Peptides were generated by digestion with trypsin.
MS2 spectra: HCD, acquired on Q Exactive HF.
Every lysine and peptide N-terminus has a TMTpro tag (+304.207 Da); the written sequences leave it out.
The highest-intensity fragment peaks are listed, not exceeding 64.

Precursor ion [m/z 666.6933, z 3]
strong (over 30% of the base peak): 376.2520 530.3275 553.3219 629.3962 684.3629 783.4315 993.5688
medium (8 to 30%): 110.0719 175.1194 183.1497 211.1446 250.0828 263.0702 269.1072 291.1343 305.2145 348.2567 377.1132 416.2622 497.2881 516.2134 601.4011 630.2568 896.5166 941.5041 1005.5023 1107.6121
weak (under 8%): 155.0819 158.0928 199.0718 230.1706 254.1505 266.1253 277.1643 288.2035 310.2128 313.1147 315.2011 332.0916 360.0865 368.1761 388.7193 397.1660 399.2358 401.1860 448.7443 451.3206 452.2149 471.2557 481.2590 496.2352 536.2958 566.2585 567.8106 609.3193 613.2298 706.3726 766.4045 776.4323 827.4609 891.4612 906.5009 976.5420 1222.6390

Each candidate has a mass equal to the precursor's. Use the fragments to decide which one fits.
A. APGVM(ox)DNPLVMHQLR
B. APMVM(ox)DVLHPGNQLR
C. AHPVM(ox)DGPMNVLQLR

Answer: A
Number of matched b and y ions: 18 for A, 5 for B and 4 for C.

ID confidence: very strong, 99%
Annotation: y_1 +R at 175.1194, y_2 +L at 288.2035, y_3 +Q at 416.2622, y_4 +H at 553.3219, y_4++ at 277.1643, y_5 +M at 684.3629, y_6 +V at 783.4315, y_7 +L at 896.5166, y_8 +P at 993.5688, y_8++ at 497.2881, y_9 +N at 1107.6121, y_10 +D at 1222.6390, b_1 +A at 376.2520, b_3 +PG at 530.3275, b_4 +V at 629.3962, b_5 +M(ox) at 776.4323, b_6 +D at 891.4612, b_7 +N at 1005.5023, y_1-NH3 at 158.0928, y_3-NH3 at 399.2358, y_4-NH3 at 536.2958, y_6-NH3 at 766.4045, y_8-NH3 at 976.5420, b_6-CH4SO at 827.4609, b_7-CH4SO at 941.5041, a_1 at 348.2567, a_4 at 601.4011, internal-PG at 155.0819, internal-PL-CO at 183.1497, internal-PL at 211.1446, internal-PGV at 254.1505, internal-M(ox)D at 263.0702, internal-HQ at 266.1253, internal-MH at 269.1072, internal-PLV at 310.2128, internal-VMH at 368.1761, internal-M(ox)DN at 377.1132, internal-MHQ at 397.1660, internal-PGVM(ox) at 401.1860, internal-LVMH at 481.2590, internal-VMHQ at 496.2352, internal-PGVM(ox)D at 516.2134, internal-PGVM(ox)DN at 630.2568, internal-PLVMHQ at 706.3726, H immonium at 110.0719, intact tag at 305.2145